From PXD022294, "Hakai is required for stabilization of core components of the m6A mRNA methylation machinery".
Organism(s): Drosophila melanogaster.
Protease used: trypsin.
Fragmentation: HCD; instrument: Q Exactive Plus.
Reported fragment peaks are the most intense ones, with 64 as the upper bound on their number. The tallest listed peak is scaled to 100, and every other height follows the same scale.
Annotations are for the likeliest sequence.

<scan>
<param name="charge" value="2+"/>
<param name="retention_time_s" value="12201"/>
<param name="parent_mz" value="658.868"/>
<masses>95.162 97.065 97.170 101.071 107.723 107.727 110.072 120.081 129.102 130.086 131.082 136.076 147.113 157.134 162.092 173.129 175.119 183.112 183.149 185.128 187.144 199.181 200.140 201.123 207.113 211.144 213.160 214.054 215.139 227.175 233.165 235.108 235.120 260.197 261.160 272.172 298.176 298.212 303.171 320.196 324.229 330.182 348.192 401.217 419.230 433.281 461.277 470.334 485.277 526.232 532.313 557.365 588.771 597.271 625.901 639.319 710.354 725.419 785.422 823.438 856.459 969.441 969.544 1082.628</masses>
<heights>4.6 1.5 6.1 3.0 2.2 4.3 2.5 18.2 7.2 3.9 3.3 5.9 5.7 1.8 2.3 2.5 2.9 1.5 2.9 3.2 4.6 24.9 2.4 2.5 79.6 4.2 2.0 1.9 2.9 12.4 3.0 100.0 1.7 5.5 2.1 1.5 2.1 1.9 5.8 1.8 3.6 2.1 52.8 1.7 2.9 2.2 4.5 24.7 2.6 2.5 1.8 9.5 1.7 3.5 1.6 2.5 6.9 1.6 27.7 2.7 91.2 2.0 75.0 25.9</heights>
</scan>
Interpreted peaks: b2 at 235.11, y7 at 856.46, a2 at 207.11, y8 at 969.54, b3 at 348.19, y6 at 785.42, y9 at 1082.63, int. II-28 at 199.18, y4 at 470.33, Imm-F at 120.08, int. II at 227.18, y5 at 557.37, y1-18 at 129.10, y1 at 147.11, y2 at 260.20, b4 at 461.28, int. PL at 211.14, y1-17 at 130.09, int. PLL at 324.23, int. IA at 185.13, int. FI-28 at 233.17, int. PL-28 at 183.15, y8^2 at 485.28, int. C[+125.0477]SPL at 526.23, a4 at 433.28, int. FI at 261.16, int. SPL at 298.18, b3-18 at 330.18, int. IIA at 298.21, a3 at 320.20, b5 at 532.31, int. IA-28 at 157.13
Top candidate: SFIIAC[+125.0477]SPLLK (99%)
Modified residues: N-ethylmaleimide on C6
Explained intensity: 86%
Cleavages seen: 8 of 10
From protein: Lethal (3) 80Fj, isoform A (l(3)80Fj, Q7PLL6)